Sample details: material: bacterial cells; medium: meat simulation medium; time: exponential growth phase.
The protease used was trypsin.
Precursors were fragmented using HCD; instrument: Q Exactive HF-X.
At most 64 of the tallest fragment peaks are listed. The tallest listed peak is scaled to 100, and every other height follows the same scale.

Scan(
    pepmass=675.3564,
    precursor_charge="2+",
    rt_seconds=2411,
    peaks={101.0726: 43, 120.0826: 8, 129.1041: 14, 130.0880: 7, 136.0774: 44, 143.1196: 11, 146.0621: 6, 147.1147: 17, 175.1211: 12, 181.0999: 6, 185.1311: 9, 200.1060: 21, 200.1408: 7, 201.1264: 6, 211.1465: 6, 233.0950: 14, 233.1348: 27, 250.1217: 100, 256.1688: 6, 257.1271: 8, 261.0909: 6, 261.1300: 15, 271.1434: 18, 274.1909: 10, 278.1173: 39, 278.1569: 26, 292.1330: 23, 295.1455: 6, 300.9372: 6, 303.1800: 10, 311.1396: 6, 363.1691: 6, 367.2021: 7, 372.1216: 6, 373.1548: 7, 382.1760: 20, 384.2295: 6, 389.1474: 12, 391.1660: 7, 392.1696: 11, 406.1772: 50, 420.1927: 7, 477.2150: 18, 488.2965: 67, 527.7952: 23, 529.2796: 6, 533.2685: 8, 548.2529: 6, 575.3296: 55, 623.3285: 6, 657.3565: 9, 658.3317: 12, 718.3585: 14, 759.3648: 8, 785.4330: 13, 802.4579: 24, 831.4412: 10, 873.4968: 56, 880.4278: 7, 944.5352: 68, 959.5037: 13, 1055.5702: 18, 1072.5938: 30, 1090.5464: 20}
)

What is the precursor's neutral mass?
1348.698 Da, found by subtracting 1.00728 from the m/z and multiplying the difference by 2.

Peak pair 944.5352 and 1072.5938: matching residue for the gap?
Gap of 128.0586 observed, consistent with residue mass 128.0586 for glutamine (Q).

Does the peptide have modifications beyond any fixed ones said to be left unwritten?
Negative.

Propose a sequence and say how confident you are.
1) NYQAAQVSPIMK - 99%

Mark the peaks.
- 250.1217: a2+
- 944.5352: y9+
- 488.2965: y4+
- 873.4968: y8+
- 575.3296: y5+
- 406.1772: b3+
- 136.0774: immonium Y
- 101.0726: immonium Q
- 278.1173: b2+
- 1072.5938: y10+
- 278.1569: y2+
- 802.4579: y7+
- 527.7952: y10-H2O++
- 292.1330: int. YQ
- 200.1060: int. QA
- 477.2150: b4+
- 1055.5702: y10-NH3+
- 271.1434: int. QAA
- 147.1147: y1+
- 261.1300: y2-NH3+
- 129.1041: y1-H2O+
- 785.4330: y7-NH3+
- 389.1474: b3-NH3+
- 130.0880: y1-NH3+
- 548.2529: b5+
- 261.0909: b2-NH3+
- 363.1691: int. YQA
- 211.1465: int. PI

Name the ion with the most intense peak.
m/z: 250.1217 | Ion: a2+ | Description: the first 2 residues (NY), charge 1+, minus CO

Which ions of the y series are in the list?
y1, y2, y4, y5, y7, y8, y9 and y10.